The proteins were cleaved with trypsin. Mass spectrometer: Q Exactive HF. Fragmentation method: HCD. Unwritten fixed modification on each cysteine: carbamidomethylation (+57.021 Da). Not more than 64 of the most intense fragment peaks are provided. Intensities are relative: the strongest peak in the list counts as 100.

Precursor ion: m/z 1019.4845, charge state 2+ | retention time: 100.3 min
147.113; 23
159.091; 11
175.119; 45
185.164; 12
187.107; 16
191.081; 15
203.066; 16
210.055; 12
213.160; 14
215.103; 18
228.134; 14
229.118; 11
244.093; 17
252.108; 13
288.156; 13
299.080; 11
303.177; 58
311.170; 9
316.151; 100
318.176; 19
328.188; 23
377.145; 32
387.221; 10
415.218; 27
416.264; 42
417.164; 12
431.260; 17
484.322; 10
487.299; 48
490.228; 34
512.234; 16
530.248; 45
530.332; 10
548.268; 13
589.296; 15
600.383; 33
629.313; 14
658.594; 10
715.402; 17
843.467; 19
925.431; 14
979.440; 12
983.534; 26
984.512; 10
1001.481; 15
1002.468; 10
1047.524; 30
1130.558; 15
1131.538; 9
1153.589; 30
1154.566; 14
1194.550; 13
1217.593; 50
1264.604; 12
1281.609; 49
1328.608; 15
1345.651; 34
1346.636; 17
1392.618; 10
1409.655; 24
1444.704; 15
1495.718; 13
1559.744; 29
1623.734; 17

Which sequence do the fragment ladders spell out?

Neutral precursor mass: 2036.954 Da, from m/z 1019.4845 at charge 2+.

The y series goes from the C-terminus, and its starting value is water plus a proton (19.018):
y1 175.119: +156.101 = R
y2 303.177: +128.058 = Q
y3 416.264: +113.087 = L/I
y4 487.299: +71.035 = A
y5 600.383: +113.084 = L/I
y6 715.402: +115.019 = D
y7 843.467: +128.065 = Q
y9 1047.524: +204.057 = tentatively G + M(+15.99), order unknown
y10 1194.550: +147.026 = M(+15.99)
y12 1409.655: +215.105 = tentatively N + T, or Q + S, order unknown
y14 1623.734: +214.079 = tentatively D + V, order unknown
Delta mass, final y ion to intact peptide (MH+): 414.23 = a gap of unknown composition

b ions: N-terminus first, starting mass one proton (1.007):
b2 203.066: +202.059 = tentatively A + M, or D + S, order unknown
b3 316.151: +113.085 = L/I
b4 415.218: +99.067 = V
b5 530.248: +115.030 = D
b6 629.313: +99.065 = V

So far the sequence reads [gap 202.059]LVDV[gap 215.105]M(ox)[gap 204.057]QDLALQR, with masses in place of the unread parts. L = Leu or Ile.

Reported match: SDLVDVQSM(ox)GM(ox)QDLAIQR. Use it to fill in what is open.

The gap of 202.059 is SD, calculated 202.059.
The gap of 215.105 is QS, calculated 215.091.
The gap of 204.057 is GM(ox), calculated 204.057.
Total: 2036.951 Da calculated, 2036.954 Da from the precursor.

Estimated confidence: 99%
Identified fragments: y1 = 175.119; internal LV-CO = 185.164; internal VD-CO = 187.107; b2 = 203.066; internal LV = 213.160; internal VD = 215.103; internal VQ = 228.134; internal DL = 229.118; internal QD = 244.093; a3 = 288.156; y2 = 303.177; b3 = 316.151; internal DLV = 328.188; a4 = 387.221; b4 = 415.218; y3 = 416.264; y4 = 487.299; b5-H2O = 512.234; b5 = 530.248; y5 = 600.383; b6 = 629.313; y6 = 715.402; y7 = 843.467; y9 = 1047.524; y10-CH4SO = 1130.558; y10 = 1194.550; y11-CH4SO = 1217.593; y11 = 1281.609; y12-CH4SO = 1345.651; y12-NH3 = 1392.618; y12 = 1409.655; y14-CH4SO = 1559.744; y14 = 1623.734